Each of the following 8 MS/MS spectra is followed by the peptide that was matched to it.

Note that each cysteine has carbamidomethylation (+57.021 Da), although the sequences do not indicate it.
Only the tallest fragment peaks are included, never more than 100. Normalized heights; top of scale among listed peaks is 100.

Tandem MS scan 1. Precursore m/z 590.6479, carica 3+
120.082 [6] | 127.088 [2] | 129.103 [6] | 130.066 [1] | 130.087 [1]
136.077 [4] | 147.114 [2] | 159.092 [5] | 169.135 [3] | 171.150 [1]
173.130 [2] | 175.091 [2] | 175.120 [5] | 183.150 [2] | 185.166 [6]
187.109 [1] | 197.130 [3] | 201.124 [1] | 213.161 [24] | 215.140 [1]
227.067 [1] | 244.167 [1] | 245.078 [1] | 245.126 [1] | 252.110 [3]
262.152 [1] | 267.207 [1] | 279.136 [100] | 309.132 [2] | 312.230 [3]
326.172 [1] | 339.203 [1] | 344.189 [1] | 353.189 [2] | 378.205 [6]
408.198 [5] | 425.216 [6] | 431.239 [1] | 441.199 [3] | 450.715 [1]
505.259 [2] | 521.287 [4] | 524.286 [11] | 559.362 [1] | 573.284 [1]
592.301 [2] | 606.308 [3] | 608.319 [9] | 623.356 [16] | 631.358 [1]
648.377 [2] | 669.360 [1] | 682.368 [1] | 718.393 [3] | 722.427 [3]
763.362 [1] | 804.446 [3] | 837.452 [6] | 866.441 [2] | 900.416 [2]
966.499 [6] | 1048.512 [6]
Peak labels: 175.120 y1 +R, 262.152 y2 +S, 425.216 y3 +Y, 524.286 y4 +V, 623.356 y5 +V, 722.427 y6 +V, 837.452 y7 +D, 966.499 y8 +E, 252.110 b2 +NH, 309.132 b3 +G, 408.198 b4 +V, 521.287 b5 +L, 608.319 b6 +S, 353.189 b7^2 +P, 804.446 b8 +V, 1048.512 b10 +ED, 245.126 y2-NH3, 344.189 b7-H2O^2, 326.172 internal-PVE, 441.199 internal-PVED, 136.077 imm Y
Call: NHGVLSPVEDVVVYSR
Posterior probability: 99%
Precursor mass error: +6.2 ppm
Bonds covered: 14 of 15

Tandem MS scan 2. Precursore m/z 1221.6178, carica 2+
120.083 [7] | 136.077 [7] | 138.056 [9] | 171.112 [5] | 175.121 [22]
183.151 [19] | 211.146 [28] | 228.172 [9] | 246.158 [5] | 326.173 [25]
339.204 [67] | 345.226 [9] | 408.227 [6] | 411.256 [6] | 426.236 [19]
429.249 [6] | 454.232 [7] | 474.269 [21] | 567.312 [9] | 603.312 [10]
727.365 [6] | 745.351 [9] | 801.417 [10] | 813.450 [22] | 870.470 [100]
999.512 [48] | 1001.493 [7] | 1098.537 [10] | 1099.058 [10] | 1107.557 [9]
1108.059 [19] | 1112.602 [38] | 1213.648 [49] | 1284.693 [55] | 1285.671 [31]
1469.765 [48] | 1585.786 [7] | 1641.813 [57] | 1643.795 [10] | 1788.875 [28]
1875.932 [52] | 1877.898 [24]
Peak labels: 175.121 y1 +R, 246.158 y2 +A, 345.226 y3 +V, 474.269 y4 +E, 603.312 y5 +E, 813.450 y7 +PI, 870.470 y8 +G, 999.512 y9 +E, 1112.602 y10 +L, 1213.648 y11 +T, 1284.693 y12 +A, 1469.765 y14 +GQ, 1641.813 y16 +GD, 1788.875 y17 +F, 1875.932 y18 +S, 1107.557 y21^2 +PLQ, 326.173 b3 +LDP, 567.312 b5 +LQ, 801.417 b7 +SF, 1099.058 y21-NH3^2, 171.112 internal-VA, 183.151 internal-PL-CO, 211.146 internal-PL, 339.204 internal-PLQ, 426.236 internal-PLQS, 454.232 internal-DPLQ, 120.083 imm F, 1108.059 y21^2+i
Call: LDPLQSFGDGQATLEGPIEEVAR
Posterior probability: 99%
Precursor mass error: +5.6 ppm
Bonds covered: 17 of 22

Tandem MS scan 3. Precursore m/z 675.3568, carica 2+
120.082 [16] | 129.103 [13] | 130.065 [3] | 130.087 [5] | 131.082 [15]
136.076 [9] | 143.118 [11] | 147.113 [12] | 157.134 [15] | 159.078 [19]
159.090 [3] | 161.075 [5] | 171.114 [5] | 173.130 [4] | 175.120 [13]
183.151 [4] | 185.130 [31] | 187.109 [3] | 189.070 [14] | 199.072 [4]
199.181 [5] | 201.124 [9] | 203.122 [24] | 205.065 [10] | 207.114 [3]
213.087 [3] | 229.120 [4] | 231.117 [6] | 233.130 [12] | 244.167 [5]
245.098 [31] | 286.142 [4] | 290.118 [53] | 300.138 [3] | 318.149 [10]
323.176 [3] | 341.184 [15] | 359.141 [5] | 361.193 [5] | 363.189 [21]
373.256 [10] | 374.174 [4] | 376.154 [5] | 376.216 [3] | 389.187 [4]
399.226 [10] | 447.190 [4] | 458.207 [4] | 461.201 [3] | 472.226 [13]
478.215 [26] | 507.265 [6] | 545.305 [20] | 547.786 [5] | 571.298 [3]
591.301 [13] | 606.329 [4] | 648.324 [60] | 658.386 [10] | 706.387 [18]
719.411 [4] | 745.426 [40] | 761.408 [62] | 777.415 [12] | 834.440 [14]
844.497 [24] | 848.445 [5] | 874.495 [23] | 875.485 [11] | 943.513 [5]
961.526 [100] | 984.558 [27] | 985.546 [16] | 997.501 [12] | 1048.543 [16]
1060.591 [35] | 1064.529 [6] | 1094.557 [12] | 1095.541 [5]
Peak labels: 147.113 y1 +K, 363.189 y3 +SE, 478.215 y4 +D, 591.301 y5 +L, 648.324 y6 +G, 761.408 y7 +I, 874.495 y8 +I, 961.526 y9 +S, 1060.591 y10 +V, 159.078 b2 +SA, 290.118 b3 +M, 389.187 b4 +V, 129.103 y1-H2O, 130.087 y1-NH3, 943.513 y9-H2O, 458.207 b5-H2O, 571.298 b6-H2O, 131.082 a2, 361.193 a4, 143.118 internal-IG-CO, 171.114 internal-IG, 173.130 internal-SI-CO, 187.109 internal-VS, 201.124 internal-SI, 203.122 internal-MV-CO, 229.120 internal-LD, 231.117 internal-MV, 286.142 internal-GLD, 300.138 internal-MVS-H2O, 318.149 internal-MVS, 399.226 internal-IGLD
Call: SAMVSIIGLDSEK
Posterior probability: 99%
Precursor mass error: +6.1 ppm
Bonds covered: 10 of 12

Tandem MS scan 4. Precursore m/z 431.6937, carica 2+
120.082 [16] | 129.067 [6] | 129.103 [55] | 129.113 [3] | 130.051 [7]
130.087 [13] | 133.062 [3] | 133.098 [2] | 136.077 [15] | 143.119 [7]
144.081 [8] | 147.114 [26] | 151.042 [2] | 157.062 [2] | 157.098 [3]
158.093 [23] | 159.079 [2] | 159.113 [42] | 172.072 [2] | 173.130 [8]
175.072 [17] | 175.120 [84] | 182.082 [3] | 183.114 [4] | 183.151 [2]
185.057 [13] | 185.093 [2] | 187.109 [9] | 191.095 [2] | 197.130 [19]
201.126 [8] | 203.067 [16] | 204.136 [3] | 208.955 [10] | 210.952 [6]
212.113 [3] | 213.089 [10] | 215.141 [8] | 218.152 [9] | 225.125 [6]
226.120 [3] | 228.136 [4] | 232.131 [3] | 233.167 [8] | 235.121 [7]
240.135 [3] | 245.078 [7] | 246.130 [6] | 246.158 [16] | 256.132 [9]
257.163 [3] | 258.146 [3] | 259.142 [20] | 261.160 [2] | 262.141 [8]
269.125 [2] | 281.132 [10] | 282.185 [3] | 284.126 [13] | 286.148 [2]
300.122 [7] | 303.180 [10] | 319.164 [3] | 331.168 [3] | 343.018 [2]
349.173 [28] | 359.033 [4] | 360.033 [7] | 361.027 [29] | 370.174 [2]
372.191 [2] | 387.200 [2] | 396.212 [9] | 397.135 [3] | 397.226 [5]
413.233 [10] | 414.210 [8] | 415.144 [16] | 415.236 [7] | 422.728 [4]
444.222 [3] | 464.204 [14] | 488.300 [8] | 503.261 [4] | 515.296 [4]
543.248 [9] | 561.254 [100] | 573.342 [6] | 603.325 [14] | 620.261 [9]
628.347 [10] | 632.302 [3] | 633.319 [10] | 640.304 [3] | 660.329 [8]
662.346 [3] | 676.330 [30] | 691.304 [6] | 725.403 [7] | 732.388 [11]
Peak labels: 147.114 y1 +K, 262.141 y2 +D, 349.173 y3 +S, 464.204 y4 +D, 561.254 y5 +P, 281.132 y5^2, 660.329 y6 +V, 203.067 b2 +DS, 129.103 y1-H2O, 130.087 y1-NH3, 331.168 y3-H2O, 543.248 y5-H2O, 185.057 b2-H2O, 284.126 b3-H2O, 175.072 a2, 300.122 internal-PDS
Call: DSVPDSDK
Posterior probability: 99%
Precursor mass error: +1.5 ppm
Bonds covered: 6 of 7

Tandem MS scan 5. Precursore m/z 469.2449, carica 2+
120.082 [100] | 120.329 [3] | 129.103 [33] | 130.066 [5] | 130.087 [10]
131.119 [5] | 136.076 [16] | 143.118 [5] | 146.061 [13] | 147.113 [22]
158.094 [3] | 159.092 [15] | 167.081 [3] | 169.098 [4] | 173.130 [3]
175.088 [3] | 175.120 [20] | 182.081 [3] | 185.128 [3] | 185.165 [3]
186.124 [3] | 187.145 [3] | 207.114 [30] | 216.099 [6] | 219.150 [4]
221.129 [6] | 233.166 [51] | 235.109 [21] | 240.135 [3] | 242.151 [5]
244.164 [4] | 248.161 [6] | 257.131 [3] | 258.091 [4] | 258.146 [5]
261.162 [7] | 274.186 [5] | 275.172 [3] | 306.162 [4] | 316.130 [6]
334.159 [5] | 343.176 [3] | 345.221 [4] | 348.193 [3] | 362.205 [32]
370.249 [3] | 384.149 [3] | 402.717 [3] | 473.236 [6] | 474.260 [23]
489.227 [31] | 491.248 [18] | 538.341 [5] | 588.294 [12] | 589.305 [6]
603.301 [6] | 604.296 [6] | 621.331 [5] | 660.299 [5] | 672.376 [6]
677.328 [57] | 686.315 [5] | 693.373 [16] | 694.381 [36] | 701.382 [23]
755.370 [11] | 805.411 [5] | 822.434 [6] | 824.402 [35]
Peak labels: 147.113 y1 +K, 275.172 y2 +Q, 362.205 y3 +S, 491.248 y4 +E, 677.328 y5 +W, 824.402 y6 +F, 261.162 b2 +IF, 129.103 y1-H2O, 130.087 y1-NH3, 258.146 y2-NH3, 473.236 y4-H2O, 660.299 y5-NH3, 233.166 a2, 216.099 internal-SQ, 306.162 internal-FW-CO, 316.130 internal-WE, 334.159 internal-FW, 120.082 imm F, 159.092 imm W
Call: IFWESQK
Posterior probability: 99%
Precursor mass error: +5.0 ppm
Bonds covered: 6 of 6

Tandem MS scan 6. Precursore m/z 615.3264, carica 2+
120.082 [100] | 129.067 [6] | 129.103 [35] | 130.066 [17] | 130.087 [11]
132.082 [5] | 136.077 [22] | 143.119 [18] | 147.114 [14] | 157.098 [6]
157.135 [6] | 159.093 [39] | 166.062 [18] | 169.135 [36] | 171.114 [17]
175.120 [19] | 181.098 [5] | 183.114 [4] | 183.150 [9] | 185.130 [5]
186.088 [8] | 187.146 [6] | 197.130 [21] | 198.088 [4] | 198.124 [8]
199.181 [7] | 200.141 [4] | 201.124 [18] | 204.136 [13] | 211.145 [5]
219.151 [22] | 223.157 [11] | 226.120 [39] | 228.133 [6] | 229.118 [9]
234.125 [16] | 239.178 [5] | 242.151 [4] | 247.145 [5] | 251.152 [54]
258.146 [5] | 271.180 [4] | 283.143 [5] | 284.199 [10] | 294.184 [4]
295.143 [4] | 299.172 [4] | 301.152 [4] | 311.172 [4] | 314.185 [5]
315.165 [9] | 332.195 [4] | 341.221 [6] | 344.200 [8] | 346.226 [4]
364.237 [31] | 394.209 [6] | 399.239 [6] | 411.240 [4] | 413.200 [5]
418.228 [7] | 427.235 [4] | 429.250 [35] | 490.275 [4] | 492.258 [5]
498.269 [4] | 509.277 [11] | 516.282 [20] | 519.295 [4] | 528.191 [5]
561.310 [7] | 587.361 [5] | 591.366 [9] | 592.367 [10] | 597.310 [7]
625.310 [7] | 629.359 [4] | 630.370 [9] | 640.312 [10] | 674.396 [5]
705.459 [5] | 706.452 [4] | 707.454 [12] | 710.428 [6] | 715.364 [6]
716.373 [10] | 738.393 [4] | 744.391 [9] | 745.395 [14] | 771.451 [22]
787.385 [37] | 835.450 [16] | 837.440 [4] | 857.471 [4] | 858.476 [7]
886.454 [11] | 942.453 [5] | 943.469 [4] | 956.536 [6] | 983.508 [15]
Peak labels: 147.114 y1 +K, 294.184 y2 +F, 509.277 y5 +GSA, 640.312 y6 +M, 787.385 y7 +F, 886.454 y8 +V, 983.508 y9 +P, 492.258 y9^2, 247.145 b2 +FV, 344.200 b3 +P, 129.103 y1-H2O, 130.087 y1-NH3, 219.151 a2, 120.082 imm F
Call: FVPVFMGSAFK
Posterior probability: 99%
Precursor mass error: +5.5 ppm
Bonds covered: 7 of 10

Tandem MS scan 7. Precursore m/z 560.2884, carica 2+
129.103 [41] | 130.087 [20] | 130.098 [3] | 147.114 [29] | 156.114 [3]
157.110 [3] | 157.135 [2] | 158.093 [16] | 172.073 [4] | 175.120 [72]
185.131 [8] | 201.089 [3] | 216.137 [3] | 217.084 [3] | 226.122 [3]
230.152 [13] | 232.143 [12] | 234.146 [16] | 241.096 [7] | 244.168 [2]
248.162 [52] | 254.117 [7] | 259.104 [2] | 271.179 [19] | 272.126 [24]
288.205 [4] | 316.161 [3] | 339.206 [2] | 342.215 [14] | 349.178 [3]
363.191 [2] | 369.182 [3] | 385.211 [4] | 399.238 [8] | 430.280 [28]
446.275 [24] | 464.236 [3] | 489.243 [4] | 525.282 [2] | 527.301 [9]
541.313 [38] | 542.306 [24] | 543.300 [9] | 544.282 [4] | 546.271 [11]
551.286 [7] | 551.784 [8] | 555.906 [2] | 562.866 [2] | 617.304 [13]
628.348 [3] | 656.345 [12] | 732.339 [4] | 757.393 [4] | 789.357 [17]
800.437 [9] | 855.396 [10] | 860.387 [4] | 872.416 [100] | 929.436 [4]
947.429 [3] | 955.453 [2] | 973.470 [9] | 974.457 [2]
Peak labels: 147.114 y1 +K, 248.162 y2 +T, 363.191 y3 +D, 464.236 y4 +T, 399.238 b3 +RLE, 527.301 b4 +Q, 656.345 b5 +E, 757.393 b6 +T, 872.416 b7 +D, 973.470 b8 +T, 129.103 y1-H2O, 130.087 y1-NH3, 230.152 y2-H2O, 855.396 b7-NH3, 955.453 b8-H2O, 628.348 a5, 551.286 precursor-H2O^2, 551.784 precursor-NH3^2
Call: RLEQETDTK
Posterior probability: 99%
Precursor mass error: +4.9 ppm
Bonds covered: 6 of 8

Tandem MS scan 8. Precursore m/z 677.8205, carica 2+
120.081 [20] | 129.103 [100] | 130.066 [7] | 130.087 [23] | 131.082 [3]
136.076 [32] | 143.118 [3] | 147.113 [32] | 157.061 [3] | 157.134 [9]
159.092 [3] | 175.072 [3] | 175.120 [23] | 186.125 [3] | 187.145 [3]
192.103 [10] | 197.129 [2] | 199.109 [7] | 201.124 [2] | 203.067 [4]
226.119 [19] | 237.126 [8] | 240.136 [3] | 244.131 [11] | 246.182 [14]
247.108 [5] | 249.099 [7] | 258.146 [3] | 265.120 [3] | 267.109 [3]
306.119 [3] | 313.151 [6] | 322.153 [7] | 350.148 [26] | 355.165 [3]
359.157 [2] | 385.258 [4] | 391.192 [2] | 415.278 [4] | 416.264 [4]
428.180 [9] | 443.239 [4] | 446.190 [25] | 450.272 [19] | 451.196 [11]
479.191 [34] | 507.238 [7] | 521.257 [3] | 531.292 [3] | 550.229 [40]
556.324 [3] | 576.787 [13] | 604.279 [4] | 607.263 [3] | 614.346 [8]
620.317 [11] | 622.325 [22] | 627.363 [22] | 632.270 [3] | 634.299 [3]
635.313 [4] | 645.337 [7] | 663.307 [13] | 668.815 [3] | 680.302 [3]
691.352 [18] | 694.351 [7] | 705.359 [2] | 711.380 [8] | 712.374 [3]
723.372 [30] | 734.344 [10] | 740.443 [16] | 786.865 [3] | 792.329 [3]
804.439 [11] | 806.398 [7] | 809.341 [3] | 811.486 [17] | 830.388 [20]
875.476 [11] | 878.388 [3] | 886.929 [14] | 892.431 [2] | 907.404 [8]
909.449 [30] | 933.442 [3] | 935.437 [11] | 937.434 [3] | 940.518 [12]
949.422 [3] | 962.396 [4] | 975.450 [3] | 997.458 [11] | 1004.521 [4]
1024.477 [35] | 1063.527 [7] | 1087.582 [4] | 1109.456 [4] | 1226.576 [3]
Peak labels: 147.113 y1 +K, 246.182 y2 +V, 450.272 y4 +GF, 622.325 y6 +GD, 723.372 y7 +T, 909.449 y8 +W, 1024.477 y9 +D, 576.787 y10^2 +K, 634.299 y11^2 +D, 203.067 b2 +SD, 446.190 b4 +KD, 632.270 b5 +W, 962.396 b9, 1109.456 b10 +F, 129.103 y1-H2O, 130.087 y1-NH3, 705.359 y7-H2O, 892.431 y8-NH3, 313.151 b3-H2O, 428.180 b4-H2O, 175.072 a2, 604.279 a5, 668.815 precursor-H2O^2, 359.157 internal-DKD, 120.081 imm F, 159.092 imm W
Call: SDKDWTGDGFVK
Posterior probability: 99%
Precursor mass error: +4.7 ppm
Bonds covered: 10 of 11

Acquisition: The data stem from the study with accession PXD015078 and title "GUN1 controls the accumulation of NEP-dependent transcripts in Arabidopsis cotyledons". Sampled organism(s): Arabidopsis thaliana. Proteolytic enzyme: trypsin. The measurements were made on Q Exactive.